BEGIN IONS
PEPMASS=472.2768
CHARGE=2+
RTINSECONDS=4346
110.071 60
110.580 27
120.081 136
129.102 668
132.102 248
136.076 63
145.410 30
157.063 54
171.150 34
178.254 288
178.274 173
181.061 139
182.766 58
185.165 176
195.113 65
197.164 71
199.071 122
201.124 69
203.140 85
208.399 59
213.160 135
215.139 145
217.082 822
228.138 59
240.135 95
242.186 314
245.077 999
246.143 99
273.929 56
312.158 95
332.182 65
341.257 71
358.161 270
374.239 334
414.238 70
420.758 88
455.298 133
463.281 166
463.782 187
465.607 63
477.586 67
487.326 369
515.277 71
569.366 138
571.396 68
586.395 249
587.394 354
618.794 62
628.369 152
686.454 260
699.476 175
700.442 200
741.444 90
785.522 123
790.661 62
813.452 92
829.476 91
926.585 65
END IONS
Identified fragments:
y_1+ +L 132.102
y_2+ +N 246.143
y_3+ +K 374.239
y_4+ +L 487.326
y_5+ +V 586.395
y_6+ +I 699.476
b_2+ +DE 245.077
b_3+ +I 358.161
y_5-NH3+ 569.366
a_2+ 217.082
int(VLK) 341.257
int(VLKN) 455.298
Ranked matches:
1) DEIVLKNL, confident, 99%
Mods: none
Share of listed intensity explained: 41%
Cleavages seen: 6 of 7
Source protein: 5-taurinomethyluridine-[tRNA] synthase subunit MTO1, mitochondrial (MTO1, Q9Y2Z2)
Residues: 292-299
Stretches of unproven order: D1-E2

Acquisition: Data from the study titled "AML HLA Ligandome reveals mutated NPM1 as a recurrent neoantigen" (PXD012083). Source species: Homo sapiens. Sample conditions: clinical group: acute myeloid leukemia; extract: HLA-bound peptides (immunoprecipitation). Prep note: protease digestion skipped. Fragmentation technique: HCD.